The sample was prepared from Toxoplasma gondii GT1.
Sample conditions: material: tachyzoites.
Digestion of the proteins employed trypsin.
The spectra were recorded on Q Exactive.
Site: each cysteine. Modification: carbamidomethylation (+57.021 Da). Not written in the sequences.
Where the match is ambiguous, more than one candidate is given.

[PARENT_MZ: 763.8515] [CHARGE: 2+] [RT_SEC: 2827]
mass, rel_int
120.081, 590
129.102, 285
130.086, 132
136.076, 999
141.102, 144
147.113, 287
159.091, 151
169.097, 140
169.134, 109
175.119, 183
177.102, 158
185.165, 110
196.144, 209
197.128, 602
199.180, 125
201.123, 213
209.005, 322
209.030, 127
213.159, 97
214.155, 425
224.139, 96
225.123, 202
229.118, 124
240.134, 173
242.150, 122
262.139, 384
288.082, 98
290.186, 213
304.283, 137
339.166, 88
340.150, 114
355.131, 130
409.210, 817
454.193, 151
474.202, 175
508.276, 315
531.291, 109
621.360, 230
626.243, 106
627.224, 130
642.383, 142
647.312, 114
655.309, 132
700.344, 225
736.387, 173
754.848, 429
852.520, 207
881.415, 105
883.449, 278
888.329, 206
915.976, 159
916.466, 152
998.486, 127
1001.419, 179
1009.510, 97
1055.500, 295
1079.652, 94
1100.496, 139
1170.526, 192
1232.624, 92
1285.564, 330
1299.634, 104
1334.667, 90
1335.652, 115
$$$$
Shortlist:
- QLDDGDFDLVFDK - 0.99
Chemical formula: C68H99N15O25
Error: -3.4 ppm
Explained intensity: 55%
Bond coverage: 11 of 12
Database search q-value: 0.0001
From protein: Putative methyltransferase (TGGT1_310070, A0A125YVY5)
Position in protein: 102-114
Taxon: Toxoplasma gondii
Measured neutral mass: 1525.688 Da
Order taken from the database: Q1-L2
Peak identities: 147.113 = y1, 262.139 = y2, 409.210 = y3, 508.276 = y4, 621.360 = y5, 736.387 = y6, 883.449 = y7, 998.486 = y8, 1055.500 = y9, 1170.526 = y10, 1285.564 = y11, 242.150 = b2, 129.102 = y1-H2O, 130.086 = y1-NH3, 224.139 = b2-H2O, 225.123 = b2-NH3, 339.166 = b3-H2O, 340.150 = b3-NH3, 454.193 = b4-H2O, 626.243 = b6-H2O, 627.224 = b6-NH3, 888.329 = b8-H2O, 1001.419 = b9-H2O, 1100.496 = b10-H2O, 214.155 = a2, 754.848 = p-H2O²⁺, 185.165 = LV-CO internal, 201.123 = LD-CO internal, 213.159 = LV internal, 229.118 = LD internal, 288.082 = DDG internal, 120.081 = imm F